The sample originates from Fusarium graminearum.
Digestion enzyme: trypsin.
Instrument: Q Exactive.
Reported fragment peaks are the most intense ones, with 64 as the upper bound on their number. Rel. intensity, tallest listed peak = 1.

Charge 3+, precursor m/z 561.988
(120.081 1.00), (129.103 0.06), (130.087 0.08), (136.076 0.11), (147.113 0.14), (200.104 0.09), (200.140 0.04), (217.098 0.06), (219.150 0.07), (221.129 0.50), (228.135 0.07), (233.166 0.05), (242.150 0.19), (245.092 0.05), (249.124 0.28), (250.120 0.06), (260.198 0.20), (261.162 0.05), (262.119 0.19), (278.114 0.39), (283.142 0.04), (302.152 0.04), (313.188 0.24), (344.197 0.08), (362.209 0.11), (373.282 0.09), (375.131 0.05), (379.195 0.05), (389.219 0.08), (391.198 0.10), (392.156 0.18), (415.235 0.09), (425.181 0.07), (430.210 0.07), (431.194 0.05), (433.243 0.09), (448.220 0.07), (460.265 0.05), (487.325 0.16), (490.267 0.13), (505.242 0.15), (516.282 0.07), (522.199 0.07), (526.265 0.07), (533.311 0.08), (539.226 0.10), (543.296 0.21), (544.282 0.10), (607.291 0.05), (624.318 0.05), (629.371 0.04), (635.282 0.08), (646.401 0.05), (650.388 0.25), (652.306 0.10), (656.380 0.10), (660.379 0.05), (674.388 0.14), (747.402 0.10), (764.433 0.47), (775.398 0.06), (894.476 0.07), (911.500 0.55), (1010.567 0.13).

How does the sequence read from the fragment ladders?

The precursor appears at m/z 561.988 with charge 3+; its neutral mass is 1682.942 Da.

Here is the y series, read from the C-terminus and starting from water plus a proton (19.018):
y1 147.113: +128.095 = K
y2 260.198: +113.085 = L/I
y3 373.282: +113.084 = L/I
y4 487.325: +114.043 = N
y5 650.388: +163.063 = Y
y6 764.433: +114.045 = N
y7 911.500: +147.067 = F
y8 1010.567: +99.067 = V
Whole peptide (MH+) minus the last y ion: 673.38 = unidentified residues

Stepping through the b ions from the N-terminus, beginning from a proton (1.007):
b2 249.124: +248.117 = perhaps F + T (order unknown)
b3 362.209: +113.085 = L/I
b4 490.267: +128.058 = Q
b6 674.388: +184.121 = perhaps A + L/I (order unknown)

These steps get as far as [248.117 Da]LQ[184.121 Da]VFNYNLLK, leaving the gaps open. Read L as L or I.

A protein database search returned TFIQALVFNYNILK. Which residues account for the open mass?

TF accounts for the 248.117 gap (calc. 248.116).
AL accounts for the 184.121 gap (calc. 184.121).
The peptide's calculated mass is 1682.940 Da.

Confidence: 0.99
Matched peaks: F immonium (120.081) | y7 (911.500) | a2 (221.129) | y6 (764.433) | internal NY (278.114) | b2 (249.124) | y5 (650.388) | internal IQA (313.188) | b5-H2O (543.296) | y2 (260.198) | internal IQ (242.150) | internal FN (262.119) | internal NYN (392.156) | y4 (487.325) | internal NYNI (505.242) | b6 (674.388) | y1 (147.113) | y8 (1010.567) | b4 (490.267) | b3 (362.209) | Y immonium (136.076) | y6-NH3 (747.402) | b6-H2O (656.380) | b5-NH3 (544.282) | internal YNI (391.198) | internal FNYN (539.226) | y3 (373.282) | internal QA (200.104) | y1-NH3 (130.087) | b3-H2O (344.197) | internal FIQ (389.219) | internal NI (228.135) | y7-NH3 (894.476) | internal FNY (425.181) | y1-H2O (129.103) | internal NY-CO (250.120) | internal FI (261.162) | internal FI-CO (233.166) | internal NI-CO (200.140)